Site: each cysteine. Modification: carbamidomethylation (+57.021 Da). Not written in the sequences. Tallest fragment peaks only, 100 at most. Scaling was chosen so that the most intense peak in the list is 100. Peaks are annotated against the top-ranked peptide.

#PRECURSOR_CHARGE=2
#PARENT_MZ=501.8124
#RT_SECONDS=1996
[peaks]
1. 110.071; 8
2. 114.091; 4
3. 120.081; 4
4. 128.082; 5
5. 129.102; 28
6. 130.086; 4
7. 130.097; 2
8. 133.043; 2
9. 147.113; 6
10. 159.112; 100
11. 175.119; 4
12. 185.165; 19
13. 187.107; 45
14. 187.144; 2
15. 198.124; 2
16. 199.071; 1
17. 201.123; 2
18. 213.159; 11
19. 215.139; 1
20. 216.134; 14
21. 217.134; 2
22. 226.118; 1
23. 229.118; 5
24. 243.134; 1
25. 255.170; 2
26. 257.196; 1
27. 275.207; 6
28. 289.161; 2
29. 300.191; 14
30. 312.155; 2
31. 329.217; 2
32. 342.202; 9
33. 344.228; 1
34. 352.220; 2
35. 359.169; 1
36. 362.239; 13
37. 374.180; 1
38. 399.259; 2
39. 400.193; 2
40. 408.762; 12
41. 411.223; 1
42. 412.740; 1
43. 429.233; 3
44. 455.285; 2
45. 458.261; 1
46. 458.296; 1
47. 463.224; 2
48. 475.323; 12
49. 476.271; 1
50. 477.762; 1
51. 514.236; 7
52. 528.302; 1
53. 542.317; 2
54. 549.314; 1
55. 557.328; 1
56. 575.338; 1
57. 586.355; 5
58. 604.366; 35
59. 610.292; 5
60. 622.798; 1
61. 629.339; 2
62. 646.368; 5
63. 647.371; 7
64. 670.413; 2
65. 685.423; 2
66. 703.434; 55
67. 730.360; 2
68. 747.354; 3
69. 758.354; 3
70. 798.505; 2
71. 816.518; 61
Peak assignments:
147.113: y1
275.207: y2
362.239: y3
475.323: y4
604.366: y5
703.434: y6
352.220: y6++
816.518: y7
408.762: y7++
458.296: y8++
187.107: b2
300.191: b3
399.259: b4
528.302: b5
129.102: y1-H2O
130.086: y1-NH3
257.196: y2-H2O
344.228: y3-H2O
586.355: y5-H2O
685.423: y6-H2O
798.505: y7-H2O
159.112: a2
185.165: internal-VI-CO
198.124: internal-SK-H2O
201.123: internal-IS
213.159: internal-VI
215.139: internal-EI-CO
216.134: internal-SK
229.118: internal-VE
243.134: internal-EI
329.217: internal-ISK
342.202: internal-IVE
429.233: internal-VEIS
455.285: internal-IVEI
458.261: internal-EISK
Interpretation: SVIVEISKK
Conf.: 99%
Modified residues: none
Mass error: -1.8 ppm
Cleavages seen: 8 of 8
Cleavage: one end was not made by the enzyme
Order not fixed by the main ion series: none

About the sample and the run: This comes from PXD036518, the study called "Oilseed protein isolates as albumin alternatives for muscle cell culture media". Recorded for this sample: organism: Glycine max; material: soybean protein isolate; extract: alkaline extraction, acid precipitation, soluble at pH 7.2, ultrafiltration 3 kDa. enzyme=trypsin. Run on Orbitrap Exploris 480, fragmented with HCD.